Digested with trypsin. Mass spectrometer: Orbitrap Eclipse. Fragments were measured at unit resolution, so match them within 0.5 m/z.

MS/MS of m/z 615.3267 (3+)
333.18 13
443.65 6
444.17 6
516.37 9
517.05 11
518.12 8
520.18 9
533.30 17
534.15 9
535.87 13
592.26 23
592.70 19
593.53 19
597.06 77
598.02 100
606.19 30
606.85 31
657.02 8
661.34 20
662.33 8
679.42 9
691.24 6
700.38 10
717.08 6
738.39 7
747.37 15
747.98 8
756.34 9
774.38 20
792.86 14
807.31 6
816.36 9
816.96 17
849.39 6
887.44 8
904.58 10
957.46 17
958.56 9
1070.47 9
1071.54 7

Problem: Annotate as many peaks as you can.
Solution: [(333.18, "y3"), (443.65, "b8++"), (533.30, "y5"), (535.87, "b10++"), (592.26, "b11++"), (593.53, "y11++"), (661.34, "y6"), (662.33, "y6 iso1"), (747.37, "b14-H2O++"), (756.34, "b14++ or y7-H2O"), (774.38, "y7"), (807.31, "y15-H2O++"), (816.36, "y15++"), (849.39, "b16++"), (887.44, "y8"), (957.46, "b9"), (1070.47, "b10"), (1071.54, "b10 iso1")]

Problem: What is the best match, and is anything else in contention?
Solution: IVDDSELNALLQSLDAK [99%]